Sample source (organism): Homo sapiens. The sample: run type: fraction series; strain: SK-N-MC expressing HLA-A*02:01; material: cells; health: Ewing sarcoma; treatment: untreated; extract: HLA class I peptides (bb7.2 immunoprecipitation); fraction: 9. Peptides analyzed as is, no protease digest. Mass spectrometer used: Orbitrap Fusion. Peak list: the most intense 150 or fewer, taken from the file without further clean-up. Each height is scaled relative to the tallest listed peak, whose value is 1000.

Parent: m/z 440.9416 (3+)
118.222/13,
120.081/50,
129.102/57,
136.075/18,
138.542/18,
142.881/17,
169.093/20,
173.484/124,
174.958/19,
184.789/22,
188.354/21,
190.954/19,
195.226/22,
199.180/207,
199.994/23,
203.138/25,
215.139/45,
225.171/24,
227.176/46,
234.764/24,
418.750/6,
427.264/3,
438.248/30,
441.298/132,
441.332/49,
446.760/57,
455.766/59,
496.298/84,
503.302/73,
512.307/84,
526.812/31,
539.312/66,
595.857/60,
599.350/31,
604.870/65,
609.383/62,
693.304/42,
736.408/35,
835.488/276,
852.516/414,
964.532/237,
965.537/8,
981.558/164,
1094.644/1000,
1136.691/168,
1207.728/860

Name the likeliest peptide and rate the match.
  ILIESRIHRLA (very high, 99%)

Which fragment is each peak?
199.180 [a(2)] | 203.138 [y(2)] | 227.176 [b(2)] | 496.298 [y(4)] | 539.312 [y(9)-NH3²⁺] | 595.857 [y(10)-NH3²⁺] | 609.383 [y(5)] | 835.488 [y(7)-NH3] | 852.516 [y(7)] | 964.532 [y(8)-NH3] | 965.537 [y(8)-NH3+i] | 981.558 [y(8)] | 1094.644 [y(9)] | 1207.728 [y(10)]

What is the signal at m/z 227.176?
The annotation at m/z 227.176 is b(2), which stands for the first 2 residues (IL), charge 1+.